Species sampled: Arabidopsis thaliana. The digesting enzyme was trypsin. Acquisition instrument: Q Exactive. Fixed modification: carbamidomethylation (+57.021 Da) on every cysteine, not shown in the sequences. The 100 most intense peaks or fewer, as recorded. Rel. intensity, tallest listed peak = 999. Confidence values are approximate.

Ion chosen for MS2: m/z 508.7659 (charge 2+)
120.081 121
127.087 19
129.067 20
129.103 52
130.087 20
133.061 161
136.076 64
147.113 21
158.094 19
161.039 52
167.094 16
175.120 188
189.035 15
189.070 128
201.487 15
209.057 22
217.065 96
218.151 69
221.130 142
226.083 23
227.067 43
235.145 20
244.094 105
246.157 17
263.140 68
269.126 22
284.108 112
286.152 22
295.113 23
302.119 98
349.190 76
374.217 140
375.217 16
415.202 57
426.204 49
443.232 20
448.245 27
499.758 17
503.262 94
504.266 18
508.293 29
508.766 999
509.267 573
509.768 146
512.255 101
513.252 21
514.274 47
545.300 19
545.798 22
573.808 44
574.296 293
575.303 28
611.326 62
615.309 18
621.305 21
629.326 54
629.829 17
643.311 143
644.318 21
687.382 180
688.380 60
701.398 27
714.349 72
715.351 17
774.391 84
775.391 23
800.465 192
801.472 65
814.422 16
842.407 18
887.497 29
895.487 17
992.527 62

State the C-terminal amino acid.
Arginine (R).

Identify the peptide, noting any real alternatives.
M(+15.99)S(-18.01)LLAEAQR (90%)

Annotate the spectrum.
ion	m/z
precursor 2+	508.766
precursor 2+ isotope	509.267
y5	574.296
y7	800.465
y1	175.120
y6	687.382
precursor 2+ 2nd isotope	509.768
b6	643.311
y3	374.217
a2	189.070
b2	217.065
y4	503.262
b7	714.349
y7 isotope	801.472
y6 isotope	688.380
b5	514.274
y5 isotope	575.303
y2-NH3	286.152
b6 isotope	644.318
b4	443.232
y1-NH3	158.094
y4 isotope	504.266
b8	842.407
b7 isotope	715.351
precursor-H2O 2+	499.758
y3 isotope	375.217

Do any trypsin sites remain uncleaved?
There are none.